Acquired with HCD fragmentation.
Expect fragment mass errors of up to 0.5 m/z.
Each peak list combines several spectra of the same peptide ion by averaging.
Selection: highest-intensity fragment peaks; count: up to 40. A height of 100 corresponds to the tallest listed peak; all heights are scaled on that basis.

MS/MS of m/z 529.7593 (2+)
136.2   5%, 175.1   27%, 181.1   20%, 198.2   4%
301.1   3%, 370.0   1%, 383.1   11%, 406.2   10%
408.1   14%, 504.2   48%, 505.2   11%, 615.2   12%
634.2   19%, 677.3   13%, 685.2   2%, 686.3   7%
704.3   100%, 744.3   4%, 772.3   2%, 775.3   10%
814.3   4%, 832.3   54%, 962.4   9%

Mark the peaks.
175.1 (y1), 504.2 (y4), 704.3 (y6), 775.3 (y7), 832.3 (y8), 615.2 (y5-18), 686.3 (y6-18), 814.3 (y8-18), 408.1 (b5-18), 505.2 (y4 isotope)

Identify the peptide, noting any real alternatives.
EPGAAEESIR (99%)

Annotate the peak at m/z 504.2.
The m/z 504.2 peak is y4, meaning the last 4 residues (ESIR), charge 1+.

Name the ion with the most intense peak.
The signal at m/z 704.3 is annotated y6: the last 6 residues (AEESIR), charge 1+.